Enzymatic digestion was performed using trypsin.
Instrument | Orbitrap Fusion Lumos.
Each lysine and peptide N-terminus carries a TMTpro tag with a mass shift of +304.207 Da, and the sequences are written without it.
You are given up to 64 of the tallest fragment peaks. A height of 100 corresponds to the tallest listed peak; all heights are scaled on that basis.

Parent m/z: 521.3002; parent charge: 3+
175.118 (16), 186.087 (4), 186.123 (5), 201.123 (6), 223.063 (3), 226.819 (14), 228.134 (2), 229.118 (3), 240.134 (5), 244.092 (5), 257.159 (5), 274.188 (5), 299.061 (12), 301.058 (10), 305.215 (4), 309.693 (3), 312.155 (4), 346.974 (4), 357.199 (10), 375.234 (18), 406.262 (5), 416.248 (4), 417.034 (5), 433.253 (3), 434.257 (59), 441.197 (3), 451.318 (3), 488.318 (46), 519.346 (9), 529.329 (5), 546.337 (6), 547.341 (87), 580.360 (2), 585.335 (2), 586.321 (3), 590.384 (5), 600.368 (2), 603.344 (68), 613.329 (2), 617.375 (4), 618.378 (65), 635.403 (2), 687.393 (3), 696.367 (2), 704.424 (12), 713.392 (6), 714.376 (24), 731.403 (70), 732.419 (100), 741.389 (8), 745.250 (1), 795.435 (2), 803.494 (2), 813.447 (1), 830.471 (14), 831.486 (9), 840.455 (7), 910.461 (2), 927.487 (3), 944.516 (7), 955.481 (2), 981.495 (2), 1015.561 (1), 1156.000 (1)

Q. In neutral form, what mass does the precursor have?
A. With 1.00728 as the proton mass, (m/z − 1.00728) × 3 = 1560.879 Da.

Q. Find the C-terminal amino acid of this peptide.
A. Arginine, written R.

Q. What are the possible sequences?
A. ELANVQDLTVR, 99%

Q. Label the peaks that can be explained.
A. 732.419 b4, 547.341 b2, 731.403 y6, 603.344 y5, 618.378 b3, 434.257 b1, 488.318 y4, 714.376 y6-NH3, 375.234 y3, 175.118 y1, 830.471 y7, 704.424 a4, 357.199 y6-H2O(2+), 831.486 b5, 519.346 a2, 944.516 y8, 713.392 y6-H2O, 201.123 int. TV, 590.384 a3, 257.159 y2-NH3, 274.188 y2, 406.262 a1, 244.092 int. QD, 529.329 b2-H2O, 305.215 cleaved tag, 186.087 int. AN, 229.118 int. DL, 927.487 y8-NH3, 586.321 y5-NH3, 803.494 a5, 228.134 int. VQ, 600.368 b3-H2O, 585.335 y5-H2O, 813.447 y7-NH3

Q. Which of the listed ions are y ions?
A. y1, y2, y3, y4, y5, y6, y7 and y8.

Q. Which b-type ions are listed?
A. b1, b2, b3, b4 and b5.

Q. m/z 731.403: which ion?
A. The peak at m/z 731.403 is the ion y6, which here means the last 6 residues (QDLTVR), charge 1+.